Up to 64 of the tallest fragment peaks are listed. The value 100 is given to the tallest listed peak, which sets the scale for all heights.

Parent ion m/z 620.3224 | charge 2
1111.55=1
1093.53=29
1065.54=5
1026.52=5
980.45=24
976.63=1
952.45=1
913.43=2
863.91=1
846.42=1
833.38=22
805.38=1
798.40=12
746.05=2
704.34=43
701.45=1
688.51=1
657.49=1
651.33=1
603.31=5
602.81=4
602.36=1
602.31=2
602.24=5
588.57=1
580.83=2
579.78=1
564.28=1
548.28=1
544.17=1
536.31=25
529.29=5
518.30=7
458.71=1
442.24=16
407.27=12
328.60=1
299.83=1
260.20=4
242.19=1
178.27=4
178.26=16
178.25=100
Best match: GRIDFDEFLK
How sure: 99%
Calculated mass: 1238.6295 Da; Backbone bonds with an ion: 8 of 9; Protein: Troponin C, skeletal muscle (TNNC2, P02585); Location: 145-154; Organism: Homo sapiens; Precursor neutral mass: 1238.630 Da; Residues the ladder does not order: G1-R2
Assigned peaks: {"y2-H2O": 242.19, "y2": 260.20, "y3": 407.27, "b4": 442.24, "y4-H2O": 518.30, "y4": 536.31, "y5": 651.33, "b6": 704.34, "y6": 798.40, "b7": 833.38, "y7": 913.43, "a8": 952.45, "b8": 980.45, "y8": 1026.52, "a9": 1065.54, "b9": 1093.53}

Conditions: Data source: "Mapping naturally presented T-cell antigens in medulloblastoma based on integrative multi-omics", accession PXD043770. Species: Homo sapiens. The sample: material: brain tumor tissue; clinical group: medulloblastoma; extract: HLA class I immunoprecipitation (W6/32). Digestion protocol: none (no protease). Acquired on Orbitrap Fusion Lumos with CID.